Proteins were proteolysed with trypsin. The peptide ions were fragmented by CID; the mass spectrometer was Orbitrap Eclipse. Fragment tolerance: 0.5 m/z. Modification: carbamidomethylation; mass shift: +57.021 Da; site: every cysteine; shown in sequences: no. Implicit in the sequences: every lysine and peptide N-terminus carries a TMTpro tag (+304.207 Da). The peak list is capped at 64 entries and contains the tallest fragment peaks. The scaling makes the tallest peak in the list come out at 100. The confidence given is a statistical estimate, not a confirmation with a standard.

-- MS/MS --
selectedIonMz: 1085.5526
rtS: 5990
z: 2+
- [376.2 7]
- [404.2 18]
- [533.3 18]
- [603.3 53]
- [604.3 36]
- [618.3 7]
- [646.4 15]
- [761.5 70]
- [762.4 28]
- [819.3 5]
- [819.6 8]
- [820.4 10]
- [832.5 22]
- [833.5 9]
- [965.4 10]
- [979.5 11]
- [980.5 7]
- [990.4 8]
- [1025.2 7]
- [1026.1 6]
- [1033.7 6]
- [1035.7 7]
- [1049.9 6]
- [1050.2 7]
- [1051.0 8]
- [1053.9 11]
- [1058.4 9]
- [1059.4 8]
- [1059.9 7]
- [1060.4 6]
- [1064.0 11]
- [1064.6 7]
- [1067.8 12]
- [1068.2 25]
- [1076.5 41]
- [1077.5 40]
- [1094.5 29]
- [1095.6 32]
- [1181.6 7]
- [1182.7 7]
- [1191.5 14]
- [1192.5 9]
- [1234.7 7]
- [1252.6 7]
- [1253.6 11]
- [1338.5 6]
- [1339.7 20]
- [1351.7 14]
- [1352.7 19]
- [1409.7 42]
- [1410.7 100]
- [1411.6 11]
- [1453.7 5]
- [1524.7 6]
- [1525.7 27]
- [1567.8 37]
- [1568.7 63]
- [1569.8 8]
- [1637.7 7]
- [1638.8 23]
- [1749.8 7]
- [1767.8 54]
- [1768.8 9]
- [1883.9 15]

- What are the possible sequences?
  VELDAFDSAVTDWELR (confident)

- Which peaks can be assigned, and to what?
  a1 at 376.2, b1 at 404.2, b2 at 533.3, y4 at 603.3, a3 at 618.3, b3 at 646.4, b4 at 761.5, b4 isotope at 762.4, b5 at 832.5, b5 isotope at 833.5, b6 at 979.5, b6 isotope at 980.5, b7 at 1094.5, b8 at 1181.6, y10 at 1191.5, y10 isotope at 1192.5, b9-18 at 1234.7, b9 at 1252.6, y11 at 1338.5, b10 at 1351.7, y12 at 1409.7, y13 at 1524.7, b12 at 1567.8, y14 at 1637.7, y15-17 at 1749.8